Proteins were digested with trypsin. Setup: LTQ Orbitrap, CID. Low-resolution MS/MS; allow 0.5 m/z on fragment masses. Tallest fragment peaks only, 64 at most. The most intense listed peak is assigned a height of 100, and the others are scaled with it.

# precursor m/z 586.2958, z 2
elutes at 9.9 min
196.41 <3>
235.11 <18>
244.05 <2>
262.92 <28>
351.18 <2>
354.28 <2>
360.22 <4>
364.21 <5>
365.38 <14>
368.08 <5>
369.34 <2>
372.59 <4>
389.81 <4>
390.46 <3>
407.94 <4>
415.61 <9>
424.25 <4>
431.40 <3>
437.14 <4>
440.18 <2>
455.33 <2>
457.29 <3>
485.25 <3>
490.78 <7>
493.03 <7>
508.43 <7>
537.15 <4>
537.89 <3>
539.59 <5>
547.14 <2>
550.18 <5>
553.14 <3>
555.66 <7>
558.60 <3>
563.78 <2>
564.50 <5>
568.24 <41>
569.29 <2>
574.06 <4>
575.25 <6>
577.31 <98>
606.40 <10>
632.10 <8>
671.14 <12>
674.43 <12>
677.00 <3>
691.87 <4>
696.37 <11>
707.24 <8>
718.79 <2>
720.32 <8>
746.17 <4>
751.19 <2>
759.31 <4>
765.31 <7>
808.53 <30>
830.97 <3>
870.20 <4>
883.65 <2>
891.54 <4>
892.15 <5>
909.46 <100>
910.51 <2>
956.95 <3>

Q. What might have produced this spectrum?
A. YVTTTTDTAAK
Conf.: 98%

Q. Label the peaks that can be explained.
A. y_9 = 909.46; precursor-H2O++ = 577.31; y_8 = 808.53; b_2 = 262.92; a_2 = 235.11; y_6 = 606.40; y_7 = 707.24; b_3 = 364.21; y_9-H2O = 891.54; y_9 isotope = 910.51

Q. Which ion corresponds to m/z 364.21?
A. Peak at m/z 364.21, assigned b_3: the first 3 residues (YVT), charge 1+.

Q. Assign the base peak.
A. Ion y_9 is the peak at m/z 909.46: the last 9 residues (TTTTDTAAK), charge 1+.

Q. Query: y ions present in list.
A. y6, y7, y8 and y9.